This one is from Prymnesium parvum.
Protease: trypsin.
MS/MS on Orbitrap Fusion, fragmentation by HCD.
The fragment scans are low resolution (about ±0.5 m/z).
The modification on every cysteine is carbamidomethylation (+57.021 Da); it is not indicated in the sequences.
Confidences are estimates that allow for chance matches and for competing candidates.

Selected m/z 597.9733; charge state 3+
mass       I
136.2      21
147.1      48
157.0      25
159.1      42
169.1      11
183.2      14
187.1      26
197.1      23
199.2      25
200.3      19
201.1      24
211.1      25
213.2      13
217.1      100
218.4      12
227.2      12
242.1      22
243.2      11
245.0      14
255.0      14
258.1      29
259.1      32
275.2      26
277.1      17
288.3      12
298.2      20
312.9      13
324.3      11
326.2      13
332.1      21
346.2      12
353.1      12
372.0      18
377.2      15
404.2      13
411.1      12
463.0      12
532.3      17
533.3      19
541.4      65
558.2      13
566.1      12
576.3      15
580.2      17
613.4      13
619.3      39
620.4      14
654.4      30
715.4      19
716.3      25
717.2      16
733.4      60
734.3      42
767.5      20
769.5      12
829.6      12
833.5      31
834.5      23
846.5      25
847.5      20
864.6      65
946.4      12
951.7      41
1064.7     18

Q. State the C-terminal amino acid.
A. Lysine, i.e. K.

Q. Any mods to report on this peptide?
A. Yes. Modification(s): oxidation on M4.

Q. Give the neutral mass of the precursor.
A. 1790.898 Da, found by subtracting 1.00728 from the m/z and multiplying the difference by 3.

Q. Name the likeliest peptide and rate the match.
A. SVEM[Oxidation]LEQLLNSGSIQK, near certain

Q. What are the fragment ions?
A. y1 at 147.1 | y2 at 275.2 | y5 at 532.3 | y6 at 619.3 | y7 at 733.4 | y8 at 846.5 | b2 at 187.1 | b5 at 576.3 | b7 at 833.5 | b8 at 946.4 | y7-H2O at 715.4 | b2-H2O at 169.1 | a2 at 159.1 | y6 13C at 620.4

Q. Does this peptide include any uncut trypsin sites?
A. Count: 0.

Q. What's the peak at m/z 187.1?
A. The signal at m/z 187.1 is annotated b2: the first 2 residues (SV), charge 1+.